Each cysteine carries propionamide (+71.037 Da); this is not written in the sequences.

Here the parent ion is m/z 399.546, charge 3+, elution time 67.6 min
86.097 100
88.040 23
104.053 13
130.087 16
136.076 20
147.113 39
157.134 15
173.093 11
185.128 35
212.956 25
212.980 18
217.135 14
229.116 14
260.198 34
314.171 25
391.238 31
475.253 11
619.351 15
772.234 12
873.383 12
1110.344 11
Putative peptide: LAEYTDLMLK
Confidence: very strong
Alternative assignments: none close
Modified residues: none
Chemical formula: C54H89N11O17S
Backbone bonds with an ion: 6 of 9
From protein: Calbindin (CALB1, P04467)
Residues: 143-152
Measured neutral mass: 1195.616 Da
Order not fixed by the main ion series: L1-A2, Y4-T5, D6-L7
Identified fragments:
ion	m/z
imm L/I	86.10
imm D	88.04
imm M	104.05
y1-NH3	130.09
imm Y	136.08
y1	147.11
a2	157.13
b2	185.13
y2	260.20
b3	314.17
y3	391.24
y5	619.35

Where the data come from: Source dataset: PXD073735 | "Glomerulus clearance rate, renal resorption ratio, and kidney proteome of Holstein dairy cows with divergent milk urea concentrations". Source species: Bos taurus. Conditions of this sample: strain: German Holstein; material: kidney cortex and medulla; medium: total mixed ration, 15% crude protein. The peptides come from proteins digested with trypsin. The spectra were recorded on Q Exactive HF.